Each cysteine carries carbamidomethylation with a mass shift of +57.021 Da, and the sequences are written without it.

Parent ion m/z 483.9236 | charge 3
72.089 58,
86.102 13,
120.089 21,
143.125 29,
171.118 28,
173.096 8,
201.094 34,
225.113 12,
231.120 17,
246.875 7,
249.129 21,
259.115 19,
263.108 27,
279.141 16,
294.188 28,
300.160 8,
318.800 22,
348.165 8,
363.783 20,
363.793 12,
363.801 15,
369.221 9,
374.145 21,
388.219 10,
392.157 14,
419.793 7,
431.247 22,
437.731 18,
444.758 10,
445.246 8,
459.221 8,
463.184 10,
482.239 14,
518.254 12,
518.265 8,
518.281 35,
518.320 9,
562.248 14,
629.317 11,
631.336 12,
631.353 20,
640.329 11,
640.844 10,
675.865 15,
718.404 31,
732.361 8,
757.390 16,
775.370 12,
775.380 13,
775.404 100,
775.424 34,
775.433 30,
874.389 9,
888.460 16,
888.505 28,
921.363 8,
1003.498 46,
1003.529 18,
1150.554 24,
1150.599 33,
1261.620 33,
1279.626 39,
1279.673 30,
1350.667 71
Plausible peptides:
#1 VAEFDLGSLSHFK, 99%
Mods: none
Molecular formula: C67H100N16O20
Calculated mass: 1448.7300 Da
Precursor error: +13.1 ppm
Intensity explained: 48%
Cleavages seen: 11 of 12
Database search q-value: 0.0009
Observed mass: 1448.749 Da
Labelled peaks:
143.125	a2
171.118	b2
263.108	int. FD
294.188	y2
300.160	b3
348.165	int. AEF
388.219	y7++
431.247	y3
444.758	y8++
463.184	int. AEFD
518.265	y4
562.248	b5
631.336	y11-H2O++
631.353	y5
640.329	y11++
675.865	y12++
718.404	y6
732.361	b7
757.390	y7-H2O
775.404	y7
888.505	y8
1003.529	y9
1150.599	y10
1261.620	y11-H2O
1279.626	y11
1350.667	y12

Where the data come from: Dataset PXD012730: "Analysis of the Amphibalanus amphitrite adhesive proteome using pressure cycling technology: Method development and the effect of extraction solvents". The sample under study is from Amphibalanus amphitrite. The study develops a pressure cycling technology workflow for extracting and digesting proteins from acorn barnacle adhesive (gummy glue) for proteomics. It compares several extraction solvents under pressure (100% or 30% hexafluoroisopropanol, 8 M urea, 60% methanol and combinations), each in triplicate. Sample conditions: material: adhesive (gummy glue). Digestion was done with trypsin. MS used: TripleTOF 5600.